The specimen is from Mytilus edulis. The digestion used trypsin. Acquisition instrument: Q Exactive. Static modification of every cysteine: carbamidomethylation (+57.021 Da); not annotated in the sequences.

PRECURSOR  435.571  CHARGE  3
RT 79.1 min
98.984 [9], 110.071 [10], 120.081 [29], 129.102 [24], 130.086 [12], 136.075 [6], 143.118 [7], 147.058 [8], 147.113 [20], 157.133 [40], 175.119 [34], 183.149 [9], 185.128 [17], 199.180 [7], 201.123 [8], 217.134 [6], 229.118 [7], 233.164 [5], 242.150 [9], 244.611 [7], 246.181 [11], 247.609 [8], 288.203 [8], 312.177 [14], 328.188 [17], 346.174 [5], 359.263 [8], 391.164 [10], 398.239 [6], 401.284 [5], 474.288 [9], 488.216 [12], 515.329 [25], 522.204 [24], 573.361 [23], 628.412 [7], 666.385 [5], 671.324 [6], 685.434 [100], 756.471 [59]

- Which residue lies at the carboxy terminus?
  Residue: lysine (K).

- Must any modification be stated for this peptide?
  Yes. Modification list: oxidation on M1.

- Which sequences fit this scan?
  M[+15.9949]KDMPIVDLVK - 85%; else MKDM[+15.9949]PIVDLVK - 15%
The peaks do not settle the modification site.

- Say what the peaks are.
  * 129.102 = y1-H2O
* 130.086 = y1-NH3
* 147.113 = y1
* 246.181 = y2
* 359.263 = y3
* 391.164 = b3
* 474.288 = y4
* 522.204 = b4
* 573.361 = y5

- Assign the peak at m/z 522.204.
  What appears at m/z 522.204 is b4, namely the first 4 residues (MKDM), charge 1+.